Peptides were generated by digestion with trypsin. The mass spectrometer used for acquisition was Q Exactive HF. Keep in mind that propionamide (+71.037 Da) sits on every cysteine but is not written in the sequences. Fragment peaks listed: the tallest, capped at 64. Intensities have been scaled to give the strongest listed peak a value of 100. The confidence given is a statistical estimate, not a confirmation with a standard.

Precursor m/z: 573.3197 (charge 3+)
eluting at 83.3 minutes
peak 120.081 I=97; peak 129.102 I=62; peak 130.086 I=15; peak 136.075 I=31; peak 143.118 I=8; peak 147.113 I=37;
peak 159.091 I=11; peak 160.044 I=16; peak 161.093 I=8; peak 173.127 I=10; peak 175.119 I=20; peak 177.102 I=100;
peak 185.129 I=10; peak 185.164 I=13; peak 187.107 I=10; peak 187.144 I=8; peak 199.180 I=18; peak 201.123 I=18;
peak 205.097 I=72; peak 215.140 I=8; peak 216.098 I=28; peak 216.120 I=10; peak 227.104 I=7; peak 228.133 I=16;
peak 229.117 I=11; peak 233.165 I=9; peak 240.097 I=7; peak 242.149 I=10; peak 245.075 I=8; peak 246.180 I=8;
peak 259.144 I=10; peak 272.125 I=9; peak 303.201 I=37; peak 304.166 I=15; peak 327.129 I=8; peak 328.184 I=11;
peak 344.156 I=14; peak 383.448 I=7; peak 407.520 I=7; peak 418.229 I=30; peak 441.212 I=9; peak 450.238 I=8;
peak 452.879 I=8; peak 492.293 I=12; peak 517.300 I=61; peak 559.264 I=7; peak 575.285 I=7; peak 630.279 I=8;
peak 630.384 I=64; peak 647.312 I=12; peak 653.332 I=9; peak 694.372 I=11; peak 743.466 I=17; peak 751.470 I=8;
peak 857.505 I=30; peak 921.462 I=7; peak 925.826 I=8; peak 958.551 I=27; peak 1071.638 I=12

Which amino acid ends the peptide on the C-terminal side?
Lysine, symbol K.

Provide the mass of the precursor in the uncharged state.
The calculation (m/z − 1.00728) × 3 returns 1716.937 Da.

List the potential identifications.
GFVSQQLTNLLVN(deam)GVK
Confidence: confident

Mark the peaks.
147.113 [y1], 246.180 [y2], 303.201 [y3], 418.229 [y4], 517.300 [y5], 630.384 [y6], 743.466 [y7], 857.505 [y8], 958.551 [y9], 1071.638 [y10], 205.097 [b2], 304.166 [b3], 647.312 [b6], 129.102 [y1-H2O], 130.086 [y1-NH3], 630.279 [b6-NH3], 177.102 [a2], 187.107 [int. VS], 187.144 [int. LT-CO], 215.140 [int. LT], 216.098 [int. SQ], 228.133 [int. NL], 242.149 [int. QL], 272.125 [int. VN(deam)G], 328.184 [int. LVN(deam)], 344.156 [int. SQQ], 120.081 [imm F]

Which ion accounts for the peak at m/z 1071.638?
m/z 1071.638 is identified as y10, representing the last 10 residues (LTNLLVNGVK), charge 1+.

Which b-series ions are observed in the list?
b2, b3 and b6.

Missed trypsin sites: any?
None.